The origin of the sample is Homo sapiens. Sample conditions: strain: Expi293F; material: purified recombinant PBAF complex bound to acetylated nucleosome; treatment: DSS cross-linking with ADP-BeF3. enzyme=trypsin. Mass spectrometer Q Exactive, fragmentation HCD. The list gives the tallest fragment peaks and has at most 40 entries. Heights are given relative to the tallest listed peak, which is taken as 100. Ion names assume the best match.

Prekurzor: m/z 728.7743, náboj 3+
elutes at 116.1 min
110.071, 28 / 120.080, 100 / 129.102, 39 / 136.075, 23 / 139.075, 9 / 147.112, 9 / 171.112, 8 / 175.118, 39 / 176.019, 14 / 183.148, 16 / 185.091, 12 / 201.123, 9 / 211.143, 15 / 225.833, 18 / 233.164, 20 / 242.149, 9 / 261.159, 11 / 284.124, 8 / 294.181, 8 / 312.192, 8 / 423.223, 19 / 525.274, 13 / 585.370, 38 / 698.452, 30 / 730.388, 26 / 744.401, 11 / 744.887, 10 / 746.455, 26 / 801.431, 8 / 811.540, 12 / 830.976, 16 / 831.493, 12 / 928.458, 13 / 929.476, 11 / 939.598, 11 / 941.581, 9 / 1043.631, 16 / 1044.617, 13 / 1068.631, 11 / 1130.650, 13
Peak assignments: 175.118: y1+, 746.455: y6+, 1043.631: y9+, 1130.650: y10+, 941.581: b9+, 129.102: a2+, 294.181: internal PIT-H2O, 312.192: internal PIT, 120.080: imm F
Call: GVVKPLLSFISPSIPITFLR
Confidence: favoured, 75%
Other possibilities: nothing close